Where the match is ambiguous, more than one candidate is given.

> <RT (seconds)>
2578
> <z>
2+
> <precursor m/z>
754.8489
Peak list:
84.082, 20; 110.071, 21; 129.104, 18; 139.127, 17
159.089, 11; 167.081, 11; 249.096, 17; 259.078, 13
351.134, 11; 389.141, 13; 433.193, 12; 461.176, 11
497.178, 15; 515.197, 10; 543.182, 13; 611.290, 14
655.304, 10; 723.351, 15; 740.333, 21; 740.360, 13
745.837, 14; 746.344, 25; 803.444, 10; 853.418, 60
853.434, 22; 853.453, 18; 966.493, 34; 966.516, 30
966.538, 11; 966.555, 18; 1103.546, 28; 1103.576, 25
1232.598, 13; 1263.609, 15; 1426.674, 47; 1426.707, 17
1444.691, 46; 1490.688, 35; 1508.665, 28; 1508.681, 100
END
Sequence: EM(ox)EHLLERSWY
Confidence: almost certain, 99%
Modified residues: oxidation on M2
Chemical formula: C67H97N17O21S
Theoretical neutral mass: 1507.6766 Da
Explained intensity: 44%
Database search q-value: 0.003
Precursor neutral mass: 1507.683 Da
Residues the ladder does not order: E1-M2, R8-Y11
Peak annotations: [(1508.681, "precursor"), (853.418, "y(6)"), (966.493, "y(7)"), (1103.576, "y(8)"), (746.344, "precursor-H2O++ 13C"), (110.071, "imm. H"), (740.333, "y(5)"), (1263.609, "b(10)-CH4SO"), (611.290, "y(4)"), (745.837, "precursor-H2O++"), (543.182, "b(4)"), (1232.598, "y(9)"), (259.078, "b(2)-H2O"), (159.089, "imm. W"), (655.304, "b(10)-H2O++")]

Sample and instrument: Material from Homo sapiens was analysed. Conditions of this sample: strain: LCL 721.220; material: B-lymphoblast cell line; genotype: HLA-B*44:02 with tapasin; extract: MHC class I immunoaffinity purified peptides, acid eluted; fraction: 6. Note that the peptides were measured with no protease digestion. Instrument used: TripleTOF 5600.